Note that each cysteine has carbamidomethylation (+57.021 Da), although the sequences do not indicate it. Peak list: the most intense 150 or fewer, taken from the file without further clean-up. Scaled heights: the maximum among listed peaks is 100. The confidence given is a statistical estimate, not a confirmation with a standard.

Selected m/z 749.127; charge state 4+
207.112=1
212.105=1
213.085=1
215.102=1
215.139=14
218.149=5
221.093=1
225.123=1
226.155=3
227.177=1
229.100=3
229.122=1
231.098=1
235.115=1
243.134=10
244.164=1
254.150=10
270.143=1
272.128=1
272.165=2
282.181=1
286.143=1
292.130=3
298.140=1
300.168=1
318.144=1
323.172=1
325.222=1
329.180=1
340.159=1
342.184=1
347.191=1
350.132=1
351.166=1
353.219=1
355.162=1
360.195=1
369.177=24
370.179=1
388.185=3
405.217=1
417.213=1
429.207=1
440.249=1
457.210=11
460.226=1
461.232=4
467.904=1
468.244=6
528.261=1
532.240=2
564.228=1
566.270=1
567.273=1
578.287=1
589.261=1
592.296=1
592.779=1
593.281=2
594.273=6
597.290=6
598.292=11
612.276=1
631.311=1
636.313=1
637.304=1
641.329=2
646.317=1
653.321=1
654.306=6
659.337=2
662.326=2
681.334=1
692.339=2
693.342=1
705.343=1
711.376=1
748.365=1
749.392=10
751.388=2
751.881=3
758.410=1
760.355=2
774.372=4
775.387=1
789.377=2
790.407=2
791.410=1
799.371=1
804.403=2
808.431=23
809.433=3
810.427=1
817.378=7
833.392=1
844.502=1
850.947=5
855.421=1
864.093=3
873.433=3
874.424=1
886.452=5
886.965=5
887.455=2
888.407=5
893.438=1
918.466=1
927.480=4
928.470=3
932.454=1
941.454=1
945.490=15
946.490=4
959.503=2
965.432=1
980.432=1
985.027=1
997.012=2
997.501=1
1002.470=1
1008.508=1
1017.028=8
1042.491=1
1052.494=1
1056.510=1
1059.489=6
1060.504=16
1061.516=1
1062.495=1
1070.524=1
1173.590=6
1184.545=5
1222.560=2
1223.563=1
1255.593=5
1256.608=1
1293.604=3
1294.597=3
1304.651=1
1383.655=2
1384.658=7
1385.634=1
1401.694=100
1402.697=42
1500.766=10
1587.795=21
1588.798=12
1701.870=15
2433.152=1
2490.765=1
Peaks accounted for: 218.149 y2 +AK, 347.191 y3 +E, 461.232 y4 +N, 598.292 y5 +H, 711.376 y6 +I, 808.431 y7 +P, 270.143 y7+++, 945.490 y8 +H, 1060.504 y9 +D, 1173.590 y10 +L, 1304.651 y11 +M, 1401.694 y12 +P, 467.904 y12+++, 1500.766 y13 +V, 1587.795 y14 +S, 850.947 y15++ +L, 886.452 y16++ +A, 243.134 b2 +EI, 659.337 b6, 774.372 b7 +D, 873.433 b8 +V, 1002.470 b9 +E, 1059.489 b10 +G, 1222.560 b11 +Y, 1293.604 b12 +A, 329.180 y3-H2O, 790.407 y7-H2O, 927.480 y8-H2O, 928.470 y8-NH3, 1042.491 y9-H2O, 578.287 y10-H2O++, 1383.655 y12-H2O, 1384.658 y12-NH3, 692.339 y12-H2O++, 1052.494 y19-NH3++, 225.123 b2-H2O, 388.185 b3-H2O, 641.329 b6-H2O, 855.421 b8-H2O, 215.139 a2, 215.102 int(VD), 221.093 int(GY), 229.100 int(PM), 254.150 int(PGV), 292.130 int(GYA), 318.144 int(YPG), 342.184 int(PML), 350.132 int(EGY), 369.177 int(PGVD), 417.213 int(YPGV), 457.210 int(PMLD), 468.244 int(PGVDV), 594.273 int(PMLDH), 597.290 int(PGVDVE), 662.326 int(PIHNEA), 370.179 int(PGVD) M+1, 791.410 y7-H2O M+1, 809.433 y7 M+1, 946.490 y8 M+1, 1061.516 y9 M+1, 1223.563 b11 M+1, 1294.597 b12 M+1, 1402.697 y12 M+1, 1588.798 y14 M+1
Ranking:
#1 EIYPGVDVEGYALSVPMLDHPIHNEAK | 0.99
Modified residues: none
Elemental formula: C135H205N33O42S
Share of listed intensity explained: 74%
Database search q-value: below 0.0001
Precursor neutral mass: 2992.479 Da
Stretches of unproven order: E1-I2, Y3-V6, A26-K27

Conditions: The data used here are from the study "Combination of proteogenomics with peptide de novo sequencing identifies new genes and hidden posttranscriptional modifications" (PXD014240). Derived from Sordaria macrospora. Experimental condition: strain: R19027 (wild type); genotype: wild type; genome: PRJNA391581; material: mycelium; time: 7 days; medium: BMM liquid medium; method: trypsin digestion, pH 8. The proteins were cleaved with trypsin.